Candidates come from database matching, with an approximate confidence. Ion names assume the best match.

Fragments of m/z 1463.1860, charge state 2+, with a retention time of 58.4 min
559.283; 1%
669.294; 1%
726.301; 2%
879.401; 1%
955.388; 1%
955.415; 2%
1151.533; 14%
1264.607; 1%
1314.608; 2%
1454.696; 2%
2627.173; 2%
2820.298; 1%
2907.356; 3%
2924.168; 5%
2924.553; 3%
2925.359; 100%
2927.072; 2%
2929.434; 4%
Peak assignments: y6 at 726.301, y9 at 955.415, y11 at 1151.533, y12 at 1264.607, y23 at 2627.173, b5 at 559.283, prec at 2925.359
Ranking:
#1 VAQPYSSYQDFDFIIPVGTAGDTYDR (confidence 90%)
PTMs: none | Calculated mass: 2924.3505 Da | Precursor error: +2.4 ppm | Matched intensity: 83% | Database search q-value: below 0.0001 | Species: Chryseobacterium nematophagum | Order not shown by the fragments: V1-Q3, P4-Y5, S6-I14, P16-V17, G18-A20, G21-R26

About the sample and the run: The biological material was derived from Chryseobacterium nematophagum. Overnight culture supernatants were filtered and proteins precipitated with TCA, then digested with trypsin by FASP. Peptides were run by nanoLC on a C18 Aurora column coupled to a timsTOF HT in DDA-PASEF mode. Conditions of this sample: material: culture supernatant (secreted proteins); time: overnight culture; extract: TCA precipitation. The protease here was trypsin. For these measurements the instrument was timsTOF HT.